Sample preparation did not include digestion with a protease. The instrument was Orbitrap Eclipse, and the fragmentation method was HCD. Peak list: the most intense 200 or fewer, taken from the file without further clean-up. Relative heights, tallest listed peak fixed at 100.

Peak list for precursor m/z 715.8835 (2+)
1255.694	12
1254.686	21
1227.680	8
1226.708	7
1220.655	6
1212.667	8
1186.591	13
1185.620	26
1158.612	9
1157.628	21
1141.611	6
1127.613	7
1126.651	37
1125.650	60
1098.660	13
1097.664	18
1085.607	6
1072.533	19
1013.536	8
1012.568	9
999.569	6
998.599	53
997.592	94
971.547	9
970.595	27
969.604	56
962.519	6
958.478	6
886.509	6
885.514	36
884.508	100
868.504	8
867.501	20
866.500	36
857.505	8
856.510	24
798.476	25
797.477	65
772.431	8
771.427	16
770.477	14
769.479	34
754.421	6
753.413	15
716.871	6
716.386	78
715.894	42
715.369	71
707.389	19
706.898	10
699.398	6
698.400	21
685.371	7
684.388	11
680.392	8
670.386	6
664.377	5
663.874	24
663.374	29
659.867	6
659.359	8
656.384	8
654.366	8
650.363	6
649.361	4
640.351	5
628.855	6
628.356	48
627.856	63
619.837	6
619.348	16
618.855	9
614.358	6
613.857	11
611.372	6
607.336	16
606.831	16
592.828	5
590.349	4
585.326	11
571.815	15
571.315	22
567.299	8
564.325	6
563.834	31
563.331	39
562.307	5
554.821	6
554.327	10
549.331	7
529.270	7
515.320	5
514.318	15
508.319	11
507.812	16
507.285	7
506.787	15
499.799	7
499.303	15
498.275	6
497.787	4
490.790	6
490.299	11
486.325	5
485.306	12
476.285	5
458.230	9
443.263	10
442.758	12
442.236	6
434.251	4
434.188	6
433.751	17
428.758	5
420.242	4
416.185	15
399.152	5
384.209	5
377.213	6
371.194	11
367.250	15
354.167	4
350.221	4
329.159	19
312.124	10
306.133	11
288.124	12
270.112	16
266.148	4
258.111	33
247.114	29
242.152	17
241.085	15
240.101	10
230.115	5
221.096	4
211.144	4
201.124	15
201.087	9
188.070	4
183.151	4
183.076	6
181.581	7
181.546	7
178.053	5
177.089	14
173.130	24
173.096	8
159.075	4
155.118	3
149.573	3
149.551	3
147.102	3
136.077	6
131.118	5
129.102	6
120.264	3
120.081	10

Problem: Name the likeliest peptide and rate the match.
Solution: {"LPRFPSVSLQEAS": "99%"}

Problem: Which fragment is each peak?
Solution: 120.081 immonium F, 159.075 y2-H2O+, 173.130 internal SL-CO, 177.089 y2+, 183.151 a2+, 201.087 internal EA, 201.124 internal SL, 211.144 b2+, 230.115 internal QE-CO, 240.101 internal QE-H2O, 242.152 internal LQ, 258.111 internal QE, 288.124 y3-H2O+, 306.133 y3+, 350.221 b3-NH3+, 367.250 b3+, 371.194 internal LQE, 416.185 y4-H2O+, 433.751 b8-H2O++, 434.188 y4+, 434.251 b8-H2O++ 13C, 442.236 internal LQEA, 442.758 b8++, 443.263 b8++ 13C, 458.230 internal SLQE, 486.325 a4+, 490.299 b9-H2O++, 490.790 b9-NH3++, 499.303 b9++, 514.318 b4+, 515.320 b4+ 13C, 529.270 y5-H2O+, 554.327 b10-H2O++, 554.821 b10-NH3++, 563.331 b10++, 563.834 b10++ 13C, 611.372 b5+, 618.855 b11-H2O++, 627.856 b11++, 628.356 b11++ 13C, 628.855 b11++ 13C2, 654.366 b12-H2O++, 659.359 y12++, 659.867 y12++ 13C, 663.374 b12++, 663.874 b12++ 13C, 664.377 b12++ 13C2, 680.392 b6-H2O+, 684.388 internal PRFPSV, 698.400 b6+, 699.398 b6+ 13C, 706.898 precursor-H2O++, 707.389 precursor-NH3++, 715.894 precursor++, 769.479 a7+, 770.477 a7+ 13C, 797.477 b7+, 798.476 b7+ 13C, 856.510 a8+, 866.500 b8-H2O+, 867.501 b8-H2O+ 13C, 868.504 b8-H2O+ 13C2, 884.508 b8+, 885.514 b8+ 13C, 969.604 a9+, 997.592 b9+, 998.599 b9+ 13C, 1097.664 a10+, 1098.660 a10+ 13C, 1125.650 b10+, 1126.651 b10+ 13C, 1220.655 y11+, 1226.708 a11+, 1254.686 b11+, 1255.694 b11+ 13C

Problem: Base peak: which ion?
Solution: Ion b8+ is the peak at m/z 884.508: the first 8 residues (LPRFPSVS), charge 1+.

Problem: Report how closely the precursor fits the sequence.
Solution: Expected m/z 715.8855; deviation -2.9 ppm.

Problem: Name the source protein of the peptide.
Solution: Proline-rich protein 4 (PRR4, Q16378), residues 104 to 116.

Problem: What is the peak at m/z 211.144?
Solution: m/z 211.144, ion b2+, the first 2 residues (LP), charge 1+.